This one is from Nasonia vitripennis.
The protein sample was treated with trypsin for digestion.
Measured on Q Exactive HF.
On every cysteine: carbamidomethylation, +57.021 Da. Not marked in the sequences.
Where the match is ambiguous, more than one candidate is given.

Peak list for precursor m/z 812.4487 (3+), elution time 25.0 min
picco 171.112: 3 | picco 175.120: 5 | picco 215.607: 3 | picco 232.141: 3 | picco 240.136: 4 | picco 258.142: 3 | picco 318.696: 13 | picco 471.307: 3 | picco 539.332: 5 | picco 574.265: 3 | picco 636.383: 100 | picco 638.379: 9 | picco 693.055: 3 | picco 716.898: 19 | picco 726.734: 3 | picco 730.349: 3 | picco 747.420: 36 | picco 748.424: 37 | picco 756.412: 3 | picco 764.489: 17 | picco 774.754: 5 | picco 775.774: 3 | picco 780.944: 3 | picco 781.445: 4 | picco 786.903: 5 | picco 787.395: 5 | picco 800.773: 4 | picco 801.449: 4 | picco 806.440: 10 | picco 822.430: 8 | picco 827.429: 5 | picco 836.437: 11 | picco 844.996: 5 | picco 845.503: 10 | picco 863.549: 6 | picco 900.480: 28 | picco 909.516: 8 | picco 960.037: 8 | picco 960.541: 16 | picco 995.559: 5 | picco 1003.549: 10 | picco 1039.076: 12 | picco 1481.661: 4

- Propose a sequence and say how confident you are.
  IGSTSATEKKPTANGEVKPPPIGR
Conf.: firm

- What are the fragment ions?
  b2 (171.112); y1 (175.120); y2 (232.141); b3-H2O (240.136); b3 (258.142); y6(2+) (318.696); y5 (539.332); y6 (636.383); y14(2+) (716.898); y21(3+) (726.734); y7 (764.489); y23(3+) (774.754); y15(2+) (780.944); y15(2+)+i (781.445); b16(2+) (786.903); precursor-H2O(3+) (806.440); b17-H2O(2+) (827.429); b17(2+) (836.437); y16(2+) (844.996); y8 (863.549); b18(2+) (900.480); y17(2+) (909.516); y18(2+) (960.037); y18(2+)+i (960.541); y19(2+) (995.559); b10 (1003.549); y20(2+) (1039.076)